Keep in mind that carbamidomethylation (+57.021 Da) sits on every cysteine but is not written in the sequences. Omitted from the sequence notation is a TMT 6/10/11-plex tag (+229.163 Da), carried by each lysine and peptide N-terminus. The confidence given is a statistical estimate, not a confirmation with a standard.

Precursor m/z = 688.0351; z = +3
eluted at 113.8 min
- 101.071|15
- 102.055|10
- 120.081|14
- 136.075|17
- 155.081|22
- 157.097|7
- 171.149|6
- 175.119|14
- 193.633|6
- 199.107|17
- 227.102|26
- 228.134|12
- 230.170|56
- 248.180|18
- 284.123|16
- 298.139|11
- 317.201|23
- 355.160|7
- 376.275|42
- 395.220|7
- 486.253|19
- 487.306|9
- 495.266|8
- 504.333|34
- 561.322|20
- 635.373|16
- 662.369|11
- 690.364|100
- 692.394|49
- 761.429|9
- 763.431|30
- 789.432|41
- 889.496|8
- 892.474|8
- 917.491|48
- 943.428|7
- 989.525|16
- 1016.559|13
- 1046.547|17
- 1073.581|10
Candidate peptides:
1) SPFEVQVGPEAGMQK - 0.90
Modifications: only the fixed ones; Formula: C86[13C]8H150N20[15N]2O27S; Precursor mass error: -6.6 ppm; Backbone bonds with an ion: 13 of 14; Protein's organism: Mus musculus; Precursor neutral mass: 2061.083 Da; Order not fixed by the main ion series: P2-F3
Fragment assignments: 101.071: immonium Q; 102.055: immonium E; 120.081: immonium F; 155.081: int GP; 157.097: int VG; 199.107: int PE-CO; 227.102: int PE; 228.134: int VQ; 230.170: whole tag; 284.123: int GPE; 298.139: int PEA; 317.201: b(1); 355.160: int GPEA; 376.275: y(1); 487.306: y(2)-NH3; 495.266: y(7)²⁺; 504.333: y(2); 561.322: b(3); 635.373: y(3); 662.369: a(4); 690.364: b(4); 692.394: y(4); 763.431: y(5); 789.432: b(5); 889.496: a(6); 892.474: y(6); 917.491: b(6); 989.525: y(7); 1016.559: b(7); 1046.547: y(8); 1073.581: b(8)

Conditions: The sample under study is from Mus musculus. Sample details: material: primary lung fibroblasts; tmt channels: control, hypoosmotic, hyperosmotic, low temperature, high temperature (duplicates) mixed in one run. Proteins were cut into peptides with trypsin. Instrument = Q Exactive; fragmentation = HCD.